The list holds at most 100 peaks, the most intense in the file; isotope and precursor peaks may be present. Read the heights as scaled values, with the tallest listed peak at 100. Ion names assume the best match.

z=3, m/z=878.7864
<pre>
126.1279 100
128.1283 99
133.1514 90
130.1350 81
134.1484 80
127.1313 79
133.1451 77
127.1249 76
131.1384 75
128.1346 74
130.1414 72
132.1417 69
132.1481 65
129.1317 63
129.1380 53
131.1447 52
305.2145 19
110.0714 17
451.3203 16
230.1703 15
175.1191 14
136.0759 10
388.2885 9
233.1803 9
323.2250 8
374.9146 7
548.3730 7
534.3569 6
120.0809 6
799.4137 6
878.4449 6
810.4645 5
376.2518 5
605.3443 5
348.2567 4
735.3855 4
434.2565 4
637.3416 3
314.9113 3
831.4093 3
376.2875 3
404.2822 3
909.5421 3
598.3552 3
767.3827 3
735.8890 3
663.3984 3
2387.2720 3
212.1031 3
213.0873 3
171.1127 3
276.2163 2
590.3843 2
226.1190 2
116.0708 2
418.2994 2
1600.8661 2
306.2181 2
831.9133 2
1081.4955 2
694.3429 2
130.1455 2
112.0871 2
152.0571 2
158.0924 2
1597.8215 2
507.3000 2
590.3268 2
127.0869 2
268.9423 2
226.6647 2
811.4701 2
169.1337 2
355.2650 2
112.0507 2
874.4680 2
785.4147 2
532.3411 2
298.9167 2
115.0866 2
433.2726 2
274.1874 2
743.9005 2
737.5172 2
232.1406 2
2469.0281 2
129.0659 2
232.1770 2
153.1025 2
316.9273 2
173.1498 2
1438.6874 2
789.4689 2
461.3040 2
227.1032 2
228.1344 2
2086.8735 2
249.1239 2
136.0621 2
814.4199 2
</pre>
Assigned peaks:
ion	m/z
y1	451.3203
y2	598.3552
y4	874.4680
b1	737.5172
b3^2+	507.3000
b5^2+	637.3416
b7^2+	767.3827
b8^2+	831.4093
y2-CH4SO	534.3569
y3-CH4SO	663.3984
y4-CH4SO	810.4645
y5-CH4SO	909.5421
b6-NH3^2+	694.3429
b8-CH4SO	1597.8215
immonium F	120.0809
whole tag	305.2145
reporter	126.1279
reporter	127.1249
reporter	127.1313
reporter	128.1283
reporter	128.1346
reporter	129.1317
reporter	129.1380
reporter	130.1350
reporter	130.1414
reporter	130.1455
reporter	131.1384
reporter	131.1447
reporter	132.1417
reporter	132.1481
reporter	133.1451
reporter	133.1514
reporter	134.1484
whole tag isotope	306.2181
y4-CH4SO isotope	811.4701
b8^2+ isotope	831.9133
Best candidate: (tmtpro)-K(tmtpro)M(ox)EMEMEQVFEM(ox)K(tmtpro) (confidence 80%); or (tmtpro)-K(tmtpro)MEM(ox)EMEQVFEM(ox)K(tmtpro) (confidence 10%)
The peaks do not settle the modification site.
Neutral mass: 2633.337 Da

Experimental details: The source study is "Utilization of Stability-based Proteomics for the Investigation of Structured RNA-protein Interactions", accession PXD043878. In terms of species, the sample is from Homo sapiens. LNCaP nuclear lysates treated with RNA ligands; SPROX, TPP or triple helix pulldown; iFASP digestion, TMT 16-plex labelling, offline C18 cleanup; LC-MS/MS on Orbitrap Exploris 480. Sample conditions: strain: LNCaP; material: nuclear lysate. The digesting enzyme was trypsin. These are HCD spectra acquired on Orbitrap Exploris 480.